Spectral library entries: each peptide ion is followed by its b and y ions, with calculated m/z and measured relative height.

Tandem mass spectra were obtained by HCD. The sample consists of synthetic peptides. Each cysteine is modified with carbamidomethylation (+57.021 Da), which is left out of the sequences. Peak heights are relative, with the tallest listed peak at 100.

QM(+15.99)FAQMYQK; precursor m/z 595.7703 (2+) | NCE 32
147.113 100 y1
275.171 27 y2
276.101 26 b2
423.170 18 b3
438.235 52 y3
458.223 2 y7^2+
494.207 17 b4
531.741 2 y8^2+
569.275 39 y4
697.334 34 y5
753.306 3 b6
768.371 41 y6
915.439 64 y7
1044.428 4 b8

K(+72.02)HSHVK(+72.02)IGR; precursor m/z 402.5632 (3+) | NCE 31
175.119 21 y1
232.140 12 y2
281.640 12 b4^2+
322.708 14 y5^2+
331.174 17 b5^2+
338.182 38 b2
345.224 42 y3
425.214 11 b3
431.233 10 b6^2+
434.754 30 y7^2+
487.775 1 b7^2+
503.283 30 y8^2+
545.341 100 y4
562.273 36 b4
644.409 30 y5
661.342 5 b5
781.468 8 y6
861.458 1 b6
868.500 4 y7

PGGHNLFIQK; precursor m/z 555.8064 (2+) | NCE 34
147.113 59 y1
155.081 17 b2
212.103 16 b3
232.106 4 b5^2+
275.171 38 y2
288.648 27 b6^2+
349.162 20 b4
362.182 20 b7^2+
388.255 20 y3
418.724 7 b8^2+
450.259 14 y7^2+
463.205 30 b5
478.769 9 y8^2+
507.280 23 y9^2+
535.324 18 y4
576.289 58 b6
648.408 12 y5
723.357 100 b7
762.451 26 y6
836.441 48 b8
899.510 5 y7
956.531 6 y8
964.500 12 b9
1013.553 20 y9

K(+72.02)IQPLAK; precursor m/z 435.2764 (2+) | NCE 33
147.113 30 y1
218.150 52 y2
314.207 30 b2
331.234 21 y3
428.287 100 y4
442.266 37 b3
539.319 71 b4
556.345 17 y5
669.429 24 y6

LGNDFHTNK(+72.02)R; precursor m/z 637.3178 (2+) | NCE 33
171.113 9 b2
175.119 16 y1
285.156 11 b3
364.196 26 y5^2+
375.235 10 y2
400.183 24 b4
437.730 21 y6^2+
489.278 31 y3
495.244 15 y7^2+
547.251 4 b5
550.262 1 b9^2+
552.265 28 y8^2+
580.776 65 y9^2+
590.326 99 y4
684.310 14 b6
727.385 100 y5
785.358 5 b7
874.453 44 y6
899.401 3 b8
989.480 23 y7
1099.517 3 b9
1103.523 7 y8
1160.544 14 y9

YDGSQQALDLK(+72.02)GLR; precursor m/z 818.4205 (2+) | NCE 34
175.119 33 y1
279.098 22 b2
288.203 6 y2
336.119 15 b3
345.224 32 y3
423.151 7 b4
545.341 20 y4
658.425 53 y5
679.268 8 b6
773.452 51 y6
886.536 69 y7
957.573 100 y8
1085.631 45 y9
1213.690 17 y10
1357.743 12 y12

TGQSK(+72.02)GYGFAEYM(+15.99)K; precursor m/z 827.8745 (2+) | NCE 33
147.113 32 y1
159.076 37 b2
287.135 52 b3
294.148 61 y2
374.167 30 b4
457.212 66 y3
574.283 3 b5
586.254 32 y4
631.305 3 b6
657.291 39 y5
777.351 7 y13^2+
794.368 6 b7
804.360 16 y6
851.389 3 b8
861.381 64 y7
1024.444 29 y8
1081.466 100 y9
1281.582 23 y10
1368.614 30 y11

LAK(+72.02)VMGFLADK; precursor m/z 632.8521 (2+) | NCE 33
147.113 20 y1
185.128 18 b2
262.140 19 y2
333.177 26 y3
385.245 80 b3
446.261 17 y4
484.313 8 b4
540.792 7 y9^2+
576.310 3 y10^2+
593.329 10 y5
650.351 47 y6
781.391 100 y7
880.460 95 y8
1080.576 29 y9
1151.613 14 y10

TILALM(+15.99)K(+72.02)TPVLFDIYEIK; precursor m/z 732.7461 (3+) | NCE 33
147.113 26 y1
215.139 100 b2
260.197 36 y2
328.223 25 b3
389.239 13 y3
399.260 20 b4
512.344 10 b5
552.303 40 y4
618.847 7 y10^2+
665.387 36 y5
669.371 11 y11^2+
780.414 43 y6
859.496 7 b7
904.499 8 b15^2+
927.482 79 y7
960.543 18 b8
1040.566 73 y8
1139.635 10 y9
1236.688 96 y10
1337.735 9 y11

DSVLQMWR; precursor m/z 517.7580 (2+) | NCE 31
175.119 73 y1
203.066 24 b2
302.135 21 b3
310.652 1 y4^2+
361.198 17 y2
415.219 7 b4
460.245 4 y7^2+
492.239 34 y3
620.297 74 y4
733.381 100 y5
832.450 19 y6
860.397 1 b7
919.482 2 y7

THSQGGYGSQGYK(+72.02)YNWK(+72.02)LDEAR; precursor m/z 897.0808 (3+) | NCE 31
175.119 50 y1
239.114 80 b2
246.156 54 y2
326.146 5 b3
366.159 1 b7^2+
375.199 60 y3
394.670 5 b8^2+
402.217 4 y6^2+
454.204 15 b4
490.226 62 y4
495.256 18 y7^2+
502.215 6 b10^2+
511.226 16 b5
530.726 15 b11^2+
552.278 9 y8^2+
568.247 14 b6
603.310 96 y5
612.257 4 b12^2+
633.809 1 y9^2+
712.315 8 b13^2+
731.311 21 b7
733.867 1 y10^2+
788.332 29 b8
803.426 79 y6
843.910 2 y12^2+
850.869 2 b15^2+
875.364 15 b9
943.908 9 b16^2+
951.455 1 y14^2+
989.505 62 y7
1003.423 19 b10
1043.966 4 b17^2+
1060.444 19 b11
1103.548 88 y8
1182.548 2 y19^2+
1222.543 5 b20^2+
1223.508 29 b12
1266.611 100 y9
1294.594 1 y21^2+
1423.624 8 b13
1466.727 26 y10
1629.791 8 y11
1686.812 5 y12
1700.730 1 b15

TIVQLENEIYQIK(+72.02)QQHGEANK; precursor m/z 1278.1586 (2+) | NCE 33
215.139 100 b2
261.156 23 y2
314.207 37 b3
332.193 31 y3
442.266 55 b4
518.257 47 y5
655.316 71 y6
927.478 70 b8
1111.549 100 y9
1224.633 35 y10
1352.692 42 y11
1515.755 92 y12
1628.839 43 y13